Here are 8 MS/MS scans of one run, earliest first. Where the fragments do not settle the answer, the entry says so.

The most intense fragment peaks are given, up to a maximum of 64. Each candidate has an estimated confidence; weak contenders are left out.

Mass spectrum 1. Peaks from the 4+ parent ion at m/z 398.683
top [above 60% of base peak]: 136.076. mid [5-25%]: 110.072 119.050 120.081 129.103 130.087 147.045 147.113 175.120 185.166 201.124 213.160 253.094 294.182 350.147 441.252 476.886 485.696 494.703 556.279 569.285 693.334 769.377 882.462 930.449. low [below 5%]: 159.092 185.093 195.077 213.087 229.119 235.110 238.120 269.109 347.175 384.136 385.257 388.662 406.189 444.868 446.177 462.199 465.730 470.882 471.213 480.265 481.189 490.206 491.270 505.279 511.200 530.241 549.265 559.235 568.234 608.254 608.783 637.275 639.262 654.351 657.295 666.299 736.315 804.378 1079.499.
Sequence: YPDHM(+15.99)KQ(-17.03)HDFFK [0.70]
Ions assigned: 136.08 = immonium Y | 110.07 = immonium H | 129.10 = y1-H2O+ | 120.08 = immonium F | 147.11 = y1+ | 253.09 = DH internal | 130.09 = y1-NH3+ | 294.18 = y2+ | 693.33 = y5+ | 556.28 = y4+ | 476.89 = y11+++ | 350.15 = PDH internal | 441.25 = y3+ | 185.09 = PD-CO internal | 666.30 = y10++ | 213.09 = PD internal | 608.78 = y9++ | 406.19 = y9+++ | 1079.50 = y8+ | 736.32 = PDHM(+15.99)KQ(-17.03) internal | 347.18 = y5++ | 804.38 = y6+ | 657.30 = y10-H2O++

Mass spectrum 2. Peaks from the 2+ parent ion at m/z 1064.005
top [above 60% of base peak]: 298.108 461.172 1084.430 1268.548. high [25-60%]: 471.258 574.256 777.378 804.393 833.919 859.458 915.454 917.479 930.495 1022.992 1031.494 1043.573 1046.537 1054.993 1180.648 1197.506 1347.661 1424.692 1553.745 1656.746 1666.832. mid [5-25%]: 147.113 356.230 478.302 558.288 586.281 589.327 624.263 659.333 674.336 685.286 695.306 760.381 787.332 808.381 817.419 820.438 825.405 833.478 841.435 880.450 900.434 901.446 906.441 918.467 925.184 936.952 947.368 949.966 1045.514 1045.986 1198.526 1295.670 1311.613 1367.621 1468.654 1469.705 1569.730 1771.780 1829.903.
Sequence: KNLDSTTVAIHDEEIYC(+47.98)K [0.90]
Cleavages seen: 15 of 17
Ions assigned: 461.17 = y3+ | 1084.43 = y8+ | 298.11 = y2+ | 1268.55 = y10+ | 1043.57 = b10+ | 915.45 = b16++ | 1666.83 = b15+ | 574.26 = y4+ | 859.46 = b8+ | 833.92 = b15++ | 777.38 = b14++ | 1054.99 = precursor-H2O++ | 1553.75 = b14+ | 471.26 = b4+ | 1197.51 = y9+ | 1180.65 = b11+ | 1656.75 = y14+ | 1424.69 = b13+ | 930.50 = b9+ | 1295.67 = b12+ | 147.11 = y1+ | 841.44 = b8-H2O+ | 760.38 = b7+ | 1829.90 = b16+ | 1468.65 = y12+ | 947.37 = y7+ | 1771.78 = y15+ | 659.33 = b6+ | 1569.73 = y13+ | 825.41 = b15-NH3++ | 685.29 = y5-H2O+ | 558.29 = b5+ | 906.44 = b16-H2O++ | 1367.62 = y11+ | 356.23 = b3+

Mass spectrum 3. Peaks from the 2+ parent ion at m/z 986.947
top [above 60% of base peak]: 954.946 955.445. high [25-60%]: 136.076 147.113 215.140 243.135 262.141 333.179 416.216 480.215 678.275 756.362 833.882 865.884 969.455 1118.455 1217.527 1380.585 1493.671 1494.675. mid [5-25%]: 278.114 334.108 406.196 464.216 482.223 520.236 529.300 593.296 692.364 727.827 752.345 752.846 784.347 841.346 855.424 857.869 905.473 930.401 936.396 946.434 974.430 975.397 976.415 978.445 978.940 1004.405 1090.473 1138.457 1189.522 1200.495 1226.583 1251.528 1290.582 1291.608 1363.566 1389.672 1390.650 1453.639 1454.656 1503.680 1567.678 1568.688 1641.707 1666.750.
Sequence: LEYNYN(-17.03)SHNVYIM(+15.99)ADK [0.60]; LEYNYNSHN(-17.03)VYIM(+15.99)ADK [0.10]
Ions assigned (top candidate): 955.45 = precursor-CH4SO++ iso1 | 954.95 = precursor-CH4SO++ | 243.14 = b2+ | 480.22 = y4+ | 865.88 = y14++ | 1217.53 = b10+ | 416.22 = y4-CH4SO+ | 969.46 = y8+ | 333.18 = y3+ | 262.14 = y2+ | 1380.59 = b11+ | 833.88 = y14-CH4SO++ | 136.08 = immonium Y | 1118.46 = b9+ | 756.36 = y6+ | 1494.68 = b12+ iso1 | 147.11 = y1+ | 1493.67 = b12+ | 215.14 = a2+ | 692.36 = y6-CH4SO+ | 593.30 = y5+ | 978.94 = precursor-NH3++ iso1 | 529.30 = y5-CH4SO+ | 784.35 = y13++ | 1290.58 = y11+ | 976.42 = a8+ | 1226.58 = y11-CH4SO+ | 278.11 = YN internal | 978.45 = precursor-NH3++ | 905.47 = y8-CH4SO+ | 1453.64 = y12+ | 1568.69 = y13+ iso1 | 930.40 = y15++ | 1189.52 = a10+ | 1503.68 = y13-CH4SO+ | 406.20 = b3+ | 1004.41 = b8+ | 752.85 = y13-CH4SO++ iso1 | 1200.50 = b10-NH3+ | 334.11 = M(+15.99)AD internal | 752.35 = y13-CH4SO++ | 1567.68 = y13+ | 1363.57 = b11-NH3+ | 1666.75 = y14-CH4SO+ | 855.42 = y7+ | 520.24 = b4+

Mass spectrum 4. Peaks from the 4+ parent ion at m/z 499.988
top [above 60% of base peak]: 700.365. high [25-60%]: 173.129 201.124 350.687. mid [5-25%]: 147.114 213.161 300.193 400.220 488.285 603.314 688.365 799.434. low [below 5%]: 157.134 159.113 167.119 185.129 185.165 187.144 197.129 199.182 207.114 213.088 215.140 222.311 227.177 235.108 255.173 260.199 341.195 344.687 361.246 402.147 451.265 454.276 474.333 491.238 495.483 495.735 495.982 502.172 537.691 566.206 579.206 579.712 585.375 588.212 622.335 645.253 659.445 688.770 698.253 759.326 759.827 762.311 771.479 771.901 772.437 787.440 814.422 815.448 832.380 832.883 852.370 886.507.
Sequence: FSVSGEGEGDATYGKLTLK + a calcium ion in place of two protons (+37.947 Da) (site open) [0.40]
Ions assigned: 147.11 = y1+ | 361.25 = y3+ | 474.33 = y4+ | 235.11 = b2+ | 207.11 = a2+ | 659.45 = y6+ | 762.31 = b15++ | 832.88 = y16++ iso1 | 260.20 = y2+ | 495.74 = precursor-NH3++++ | 832.38 = y16++ | 495.98 = precursor-NH3++++ iso1 | 495.48 = precursor-H2O++++

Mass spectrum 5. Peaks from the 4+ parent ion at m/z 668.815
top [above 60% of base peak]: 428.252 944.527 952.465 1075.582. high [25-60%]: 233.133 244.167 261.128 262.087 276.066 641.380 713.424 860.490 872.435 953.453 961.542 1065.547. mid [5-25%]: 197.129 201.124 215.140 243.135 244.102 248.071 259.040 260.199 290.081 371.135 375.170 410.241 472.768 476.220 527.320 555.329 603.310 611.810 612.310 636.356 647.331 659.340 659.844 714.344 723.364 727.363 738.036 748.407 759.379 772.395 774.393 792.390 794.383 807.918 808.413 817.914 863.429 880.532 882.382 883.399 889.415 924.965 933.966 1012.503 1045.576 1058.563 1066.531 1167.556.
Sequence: DC(+57.02)WSTC(+71.04)TLSHDIHTPVNM(+15.99)QVLK [0.35]
Ions assigned: 944.53 = y8+ | 276.07 = b2+ | 244.17 = y4++ | 880.53 = y8-CH4SO+ | 472.77 = y8++ | 1045.58 = y9+ | 248.07 = a2+ | 748.41 = y6+ | 260.20 = y2+

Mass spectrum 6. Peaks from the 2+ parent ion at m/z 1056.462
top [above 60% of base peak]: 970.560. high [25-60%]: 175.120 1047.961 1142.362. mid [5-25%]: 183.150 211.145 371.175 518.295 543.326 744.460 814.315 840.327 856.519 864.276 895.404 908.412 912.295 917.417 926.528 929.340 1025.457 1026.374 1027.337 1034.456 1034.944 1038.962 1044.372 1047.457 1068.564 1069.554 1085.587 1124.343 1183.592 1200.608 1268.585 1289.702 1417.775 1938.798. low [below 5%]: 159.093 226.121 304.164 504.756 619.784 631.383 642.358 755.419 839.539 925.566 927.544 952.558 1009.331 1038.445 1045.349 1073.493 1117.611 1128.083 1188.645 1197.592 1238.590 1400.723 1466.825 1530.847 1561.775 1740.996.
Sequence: YDFGIYDDDPEIITLER and a calcium ion in place of two protons (+37.947 Da), position not fixed by the fragments [0.90]
Ions assigned: 970.56 = y8+ | 1047.96 = precursor-NH3++ | 175.12 = y1+ | 1142.36 = b9+ | 1047.46 = precursor-H2O++ | 1027.34 = b8+ | 1085.59 = y9+ | 1200.61 = y10+ | 1124.34 = b9-H2O+ | 912.30 = b7+ | 1068.56 = y9-NH3+ | 1183.59 = y10-NH3+ | 518.30 = y4+ | 744.46 = y6+ | 1009.33 = b8-H2O+ | 631.38 = y5+ | 952.56 = y8-H2O+ | 304.16 = y2+

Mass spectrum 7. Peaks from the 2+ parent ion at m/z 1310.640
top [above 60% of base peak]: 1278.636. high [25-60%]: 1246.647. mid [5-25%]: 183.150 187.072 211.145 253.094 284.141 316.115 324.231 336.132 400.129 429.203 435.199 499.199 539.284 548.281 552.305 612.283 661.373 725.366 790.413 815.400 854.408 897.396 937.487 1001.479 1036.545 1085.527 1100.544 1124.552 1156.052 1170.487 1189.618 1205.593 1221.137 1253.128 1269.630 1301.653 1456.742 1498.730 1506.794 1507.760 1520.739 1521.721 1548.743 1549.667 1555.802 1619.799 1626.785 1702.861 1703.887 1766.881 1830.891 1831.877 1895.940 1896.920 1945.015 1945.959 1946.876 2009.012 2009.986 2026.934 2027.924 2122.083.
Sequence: no confident match

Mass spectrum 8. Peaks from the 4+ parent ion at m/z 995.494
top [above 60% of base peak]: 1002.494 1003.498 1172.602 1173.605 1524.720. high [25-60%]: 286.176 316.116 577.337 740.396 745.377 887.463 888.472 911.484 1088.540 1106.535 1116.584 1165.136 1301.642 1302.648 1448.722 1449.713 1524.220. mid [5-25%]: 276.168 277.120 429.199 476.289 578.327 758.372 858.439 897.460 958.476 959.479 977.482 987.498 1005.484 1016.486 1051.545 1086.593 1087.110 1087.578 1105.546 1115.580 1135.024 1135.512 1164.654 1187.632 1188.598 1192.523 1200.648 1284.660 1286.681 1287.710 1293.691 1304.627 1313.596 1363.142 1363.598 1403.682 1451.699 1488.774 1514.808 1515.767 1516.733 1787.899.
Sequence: no peptide assigned

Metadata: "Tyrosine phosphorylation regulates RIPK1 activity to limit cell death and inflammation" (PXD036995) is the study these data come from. The analysed material came from Homo sapiens. The study asks how tyrosine phosphorylation of RIPK1 regulates TNF-induced cell death and inflammation. For the proteomics part, Flag-tagged human RIPK1 was overexpressed in HEK293T cells and immunoprecipitated to identify associated proteins, including candidate kinases, by LC-MS/MS of excised gel bands. Sample details: strain: HEK293T; material: cells; genotype: overexpression of Flag-tagged human RIPK1; treatment: anti-Flag pull-down of Flag-RIPK1; extract: anti-Flag immunoprecipitate, in-gel tryptic digest. Digestion of the proteins employed trypsin. Setup: Orbitrap Fusion, HCD.